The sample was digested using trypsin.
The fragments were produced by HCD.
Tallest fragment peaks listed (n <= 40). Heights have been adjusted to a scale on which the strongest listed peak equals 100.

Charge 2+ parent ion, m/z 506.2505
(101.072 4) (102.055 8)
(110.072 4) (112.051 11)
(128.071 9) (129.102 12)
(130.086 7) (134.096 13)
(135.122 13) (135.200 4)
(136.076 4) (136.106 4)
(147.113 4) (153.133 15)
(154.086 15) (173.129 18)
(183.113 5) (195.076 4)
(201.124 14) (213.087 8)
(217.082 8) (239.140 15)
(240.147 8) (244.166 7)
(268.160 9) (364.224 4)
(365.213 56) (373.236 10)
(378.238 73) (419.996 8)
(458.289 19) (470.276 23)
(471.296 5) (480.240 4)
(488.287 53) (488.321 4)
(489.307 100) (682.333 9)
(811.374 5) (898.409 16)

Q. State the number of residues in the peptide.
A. Its length is 9 residues.

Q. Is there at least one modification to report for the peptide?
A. Yes, it carries a heavy SILAC label on K9.

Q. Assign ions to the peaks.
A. 102.06 Imm-E | 135.12 y(1)-H2O | 136.11 y(1)-NH3 | 153.13 y(1) | 173.13 a(2) | 183.11 b(2)-H2O | 201.12 b(2) | 268.16 y(2) | 365.21 y(3) | 480.24 y(4) | 682.33 y(6) | 811.37 y(7) | 898.41 y(8)

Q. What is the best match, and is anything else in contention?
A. LSETTDPDK[Label:13C(6)] 99%

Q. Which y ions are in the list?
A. y1, y2, y3, y4, y6, y7 and y8.

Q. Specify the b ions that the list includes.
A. b2.

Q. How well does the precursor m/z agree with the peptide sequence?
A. Error in ppm: +0.1 (calculated m/z 506.2505).

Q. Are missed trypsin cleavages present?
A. Zero missed sites.